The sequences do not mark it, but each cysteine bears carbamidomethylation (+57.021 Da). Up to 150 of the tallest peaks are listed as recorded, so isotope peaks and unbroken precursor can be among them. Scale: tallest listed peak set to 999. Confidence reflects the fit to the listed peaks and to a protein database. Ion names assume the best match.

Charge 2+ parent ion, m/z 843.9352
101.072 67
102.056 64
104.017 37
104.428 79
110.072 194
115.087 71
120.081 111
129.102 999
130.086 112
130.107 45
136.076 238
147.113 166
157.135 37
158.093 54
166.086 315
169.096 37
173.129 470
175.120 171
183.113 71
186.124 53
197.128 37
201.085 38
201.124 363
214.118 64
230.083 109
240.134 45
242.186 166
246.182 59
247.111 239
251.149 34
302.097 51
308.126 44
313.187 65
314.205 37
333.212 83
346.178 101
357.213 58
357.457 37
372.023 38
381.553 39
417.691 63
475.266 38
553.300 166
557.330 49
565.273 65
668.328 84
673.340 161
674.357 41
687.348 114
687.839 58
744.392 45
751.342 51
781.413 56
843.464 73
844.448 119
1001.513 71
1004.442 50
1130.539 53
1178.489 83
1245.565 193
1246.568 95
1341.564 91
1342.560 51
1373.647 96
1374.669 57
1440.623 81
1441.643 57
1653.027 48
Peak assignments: 147.11 y1+ +K, 246.18 y2+ +V, 333.21 y3+ +S, 553.30 y5+ +GY, 668.33 y6+ +D, 781.41 y7+ +I, 1130.54 y10+ +EGY, 1245.57 y11+ +D, 1373.65 y12+ +K, 201.12 b2+ +TV, 314.21 b3+ +L, 557.33 b5+ +KD, 129.10 y1-H2O+, 130.09 y1-NH3+, 183.11 b2-H2O+, 173.13 a2+, 302.10 internal-DEG, 308.13 internal-GYS, 357.21 internal-LKD, 102.06 Imm-E, 136.08 Imm-Y, 130.11 y1-H2O+ M+1, 1246.57 y11+ M+1
Leading candidate: TVLKDEGYIDGYSVK, 0.99
Chemical formula: C76H119N17O26
Mass error: +2.7 ppm
Matched intensity: 50%
Backbone bonds with an ion: 10 of 14
Precursor neutral mass: 1685.856 Da
Cleavage: one end was not made by the enzyme
Order not fixed by the main ion series: T1-V2, E6-Y8, G11-Y12

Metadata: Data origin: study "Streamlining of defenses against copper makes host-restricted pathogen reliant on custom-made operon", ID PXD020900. The sample was sourced from Bordetella bronchiseptica. French press lysis; ultracentrifugation into soluble and insoluble fractions; short SDS-PAGE stacking, one gel slice per sample, in-gel trypsin digestion; nanoLC C18 500 mm, 170 min gradient; Q Exactive HCD top-15 DDA. Conditions of this sample: material: cells; medium: Stainer-Scholte medium. The enzyme used for digestion was trypsin. Note that the instrument was Q Exactive.